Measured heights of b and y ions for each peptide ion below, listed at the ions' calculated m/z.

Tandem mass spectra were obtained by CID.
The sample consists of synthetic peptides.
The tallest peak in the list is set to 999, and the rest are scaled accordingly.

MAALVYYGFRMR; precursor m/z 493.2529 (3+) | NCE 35
175.119  59 <y1>, 203.085  80 <b2>, 274.122  74 <b3>, 305.168  7 <y4(2+)>,
306.159  12 <y2>, 333.679  16 <y5(2+)>, 387.206  41 <b4>, 415.211  36 <y6(2+)>,
546.276  332 <y8(2+)>, 602.818  257 <y9(2+)>, 609.329  22 <y4>, 638.337  999 <y10(2+)>,
649.338  13 <b6>, 652.320  10 <b11(2+)>, 666.350  20 <y5>, 673.856  554 <y11(2+)>,
812.401  5 <b7>, 829.414  6 <y6>, 869.423  1 <b8>, 1016.491  1 <b9>,
1091.546  1 <y8>

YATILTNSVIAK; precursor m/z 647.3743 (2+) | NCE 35
218.150  67 <y2>, 235.108  81 <b2>, 316.192  1 <y6(2+)>, 331.234  97 <y3>,
336.155  142 <b3>, 366.716  1 <y7(2+)>, 423.258  17 <y8(2+)>, 430.302  81 <y4>,
449.239  105 <b4>, 479.800  6 <y9(2+)>, 517.334  91 <y5>, 530.324  196 <y10(2+)>,
562.324  179 <b5>, 565.843  10 <y11(2+)>, 631.377  237 <y6>, 663.371  31 <b6>,
732.425  877 <y7>, 777.414  17 <b7>, 845.509  999 <y8>, 864.446  27 <b8>,
958.593  242 <y9>, 963.515  43 <b9>, 1059.641  317 <y10>, 1076.599  71 <b10>,
1130.678  47 <y11>, 1147.636  37 <b11>

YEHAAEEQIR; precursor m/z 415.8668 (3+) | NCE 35
144.605  6 <y2(2+)>, 175.119  537 <y1>, 208.634  103 <y3(2+)>, 251.108  50 <b4(2+)>,
273.156  610 <y4(2+)>, 286.627  279 <b5(2+)>, 288.203  999 <y2>, 293.113  122 <b2>,
337.677  420 <y5(2+)>, 351.148  827 <b6(2+)>, 373.196  120 <y6(2+)>, 415.669  10 <b7(2+)>,
416.262  27 <y3>, 430.172  155 <b3>, 477.244  246 <y8(2+)>, 479.699  337 <b8(2+)>,
501.209  193 <b4>, 536.241  55 <b9(2+)>, 541.765  201 <y9(2+)>, 545.304  884 <y4>,
572.246  540 <b5>, 674.347  219 <y5>, 701.289  425 <b6>, 745.384  20 <y6>,
816.421  14 <y7>, 830.332  103 <b7>, 953.480  1 <y8>, 958.390  33 <b8>

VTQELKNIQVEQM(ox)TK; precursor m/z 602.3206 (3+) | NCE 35
201.123  66 <b2>, 248.160  23 <y2>, 262.131  2 <y4(2+)>, 326.652  21 <y5(2+)>,
329.182  31 <b3>, 350.205  8 <b6(2+)>, 376.186  121 <y6(2+)>, 395.196  54 <y3>,
407.227  17 <b7(2+)>, 440.216  133 <y7(2+)>, 458.225  98 <b4>, 463.769  137 <b8(2+)>,
496.758  59 <y8(2+)>, 523.254  168 <y4>, 527.798  794 <b9(2+)>, 571.309  163 <b5>,
577.332  347 <b10(2+)>, 617.827  272 <y10(2+)>, 641.854  126 <b11(2+)>, 652.297  501 <y5>,
674.369  310 <y11(2+)>, 699.404  57 <b6>, 705.883  42 <b12(2+)>, 738.890  638 <y12(2+)>,
751.365  751 <y6>, 779.401  80 <b13(2+)>, 802.919  999 <y13(2+)>, 813.446  129 <b7>,
829.925  103 <b14(2+)>, 853.443  141 <y14(2+)>, 879.424  228 <y7>, 926.531  150 <b8>,
992.508  9 <y8>, 1054.589  105 <b9>, 1106.551  8 <y9>, 1153.658  18 <b10>

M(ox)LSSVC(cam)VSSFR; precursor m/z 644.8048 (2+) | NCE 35
261.127  348 <b2>, 322.187  79 <y2>, 348.159  156 <b3>, 378.179  3 <y6(2+)>,
409.219  259 <y3>, 427.713  6 <y7(2+)>, 435.191  57 <b4>, 471.229  11 <y8(2+)>,
496.251  608 <y4>, 514.745  25 <y9(2+)>, 534.259  137 <b5>, 571.287  8 <y10(2+)>,
595.320  186 <y5>, 694.290  50 <b6>, 755.350  841 <y6>, 793.358  137 <b7>,
854.419  270 <y7>, 880.390  101 <b8>, 941.451  559 <y8>, 967.422  22 <b9>,
1028.483  999 <y9>, 1114.491  24 <b10>, 1141.567  32 <y10>

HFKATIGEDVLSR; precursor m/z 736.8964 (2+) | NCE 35
262.151  14 <y2>, 285.135  507 <b2>, 375.235  36 <y3>, 378.214  20 <b7(2+)>,
388.201  1 <y7(2+)>, 413.230  69 <b3>, 474.303  295 <y4>, 484.267  33 <b4>,
495.267  1 <y9(2+)>, 500.248  9 <b9(2+)>, 530.785  2 <y10(2+)>, 585.314  81 <b5>,
589.330  120 <y5>, 594.833  304 <y11(2+)>, 606.325  10 <b11(2+)>, 649.841  10 <b12(2+)>,
668.367  516 <y12(2+)>, 698.398  188 <b6>, 718.373  130 <y6>, 755.420  36 <b7>,
775.394  623 <y7>, 884.462  51 <b8>, 888.479  286 <y8>, 989.526  576 <y9>,
999.489  160 <b9>, 1060.563  943 <y10>, 1098.558  28 <b10>, 1188.658  999 <y11>,
1211.642  33 <b11>, 1298.674  27 <b12>, 1335.727  95 <y12>

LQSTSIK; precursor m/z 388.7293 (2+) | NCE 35
147.113  347 <y1>, 242.150  872 <b2>, 260.197  120 <y2>, 268.158  6 <y5(2+)>,
329.182  30 <b3>, 332.187  82 <y6(2+)>, 347.229  54 <y3>, 430.230  3 <b4>,
448.277  51 <y4>, 517.262  39 <b5>, 535.309  999 <y5>, 630.346  17 <b6>,
663.367  121 <y6>

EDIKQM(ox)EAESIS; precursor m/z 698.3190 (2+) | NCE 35
219.134  57 <y2>, 245.077  40 <b2>, 306.166  117 <y3>, 358.161  62 <b3>,
381.179  7 <b6(2+)>, 435.209  107 <y4>, 481.218  33 <b8(2+)>, 486.256  43 <b4>,
506.246  116 <y5>, 519.742  9 <y9(2+)>, 545.740  266 <b9(2+)>, 576.284  99 <y10(2+)>,
589.256  953 <b10(2+)>, 614.314  253 <b5>, 635.288  57 <y6>, 645.798  999 <b11(2+)>,
761.350  114 <b6>, 782.324  37 <y7>, 890.392  132 <b7>, 910.382  108 <y8>,
961.430  231 <b8>, 1038.477  108 <y9>, 1090.472  496 <b9>, 1151.561  26 <y10>,
1177.504  290 <b10>, 1266.588  2 <y11>, 1290.588  3 <b11>

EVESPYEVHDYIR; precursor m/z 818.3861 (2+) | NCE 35
288.203  29 <y2>, 358.161  40 <b3>, 401.714  5 <y6(2+)>, 445.193  29 <b4>,
451.266  258 <y3>, 466.235  9 <y7(2+)>, 542.246  16 <b5>, 547.767  84 <y8(2+)>,
566.293  332 <y4>, 593.257  4 <b10(2+)>, 596.293  720 <y9(2+)>, 639.809  967 <y10(2+)>,
674.788  11 <b11(2+)>, 703.352  800 <y5>, 704.331  712 <y11(2+)>, 705.309  84 <b6>,
731.330  15 <b12(2+)>, 753.865  142 <y12(2+)>, 802.421  488 <y6>, 834.352  39 <b7>,
931.463  272 <y7>, 933.420  110 <b8>, 1070.479  129 <b9>, 1094.526  127 <y8>,
1185.506  104 <b10>, 1191.579  999 <y9>, 1278.611  216 <y10>, 1348.569  35 <b11>,
1407.654  94 <y11>, 1461.653  70 <b12>, 1506.722  2 <y12>

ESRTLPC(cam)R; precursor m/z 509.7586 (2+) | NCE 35
175.119  45 <y1>, 217.082  7 <b2>, 273.147  4 <y4(2+)>, 294.161  4 <b5(2+)>,
335.150  6 <y2>, 342.687  4 <b6(2+)>, 373.183  32 <b3>, 401.721  24 <y6(2+)>,
432.202  209 <y3>, 445.237  999 <y7(2+)>, 474.231  20 <b4>, 545.286  58 <y4>,
587.315  81 <b5>, 646.334  106 <y5>, 684.367  7 <b6>, 844.398  73 <b7>

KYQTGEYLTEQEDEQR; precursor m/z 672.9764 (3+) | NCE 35
210.616  1 <b3(2+)>, 261.140  2 <b4(2+)>, 274.127  5 <y4(2+)>, 289.650  2 <b5(2+)>,
292.166  38 <b2>, 303.178  333 <y2>, 354.172  5 <b6(2+)>, 420.224  94 <b3>,
432.220  361 <y3>, 435.703  39 <b7(2+)>, 467.199  116 <y7(2+)>, 492.245  192 <b8(2+)>,
521.272  96 <b4>, 542.769  253 <b9(2+)>, 547.247  978 <y4>, 574.265  100 <y9(2+)>,
578.293  36 <b5>, 607.290  266 <b10(2+)>, 655.797  525 <y10(2+)>, 671.320  1 <b11(2+)>,
676.290  107 <y5>, 707.336  333 <b6>, 720.318  22 <y11(2+)>, 735.841  607 <b12(2+)>,
748.829  76 <y12(2+)>, 793.354  432 <b13(2+)>, 799.352  103 <y13(2+)>, 804.348  999 <y6>,
857.876  409 <b14(2+)>, 863.382  25 <y14(2+)>, 870.399  437 <b7>, 921.905  617 <b15(2+)>,
933.391  428 <y7>, 983.483  693 <b8>, 1034.438  373 <y8>, 1084.531  316 <b9>,
1147.523  28 <y9>, 1213.573  187 <b10>, 1310.586  3 <y10>, 1341.632  20 <b11>,
1439.629  1 <y11>, 1470.675  1 <b12>, 1496.650  1 <y12>, 1585.702  1 <b13>,
1714.744  3 <b14>, 1725.756  1 <y14>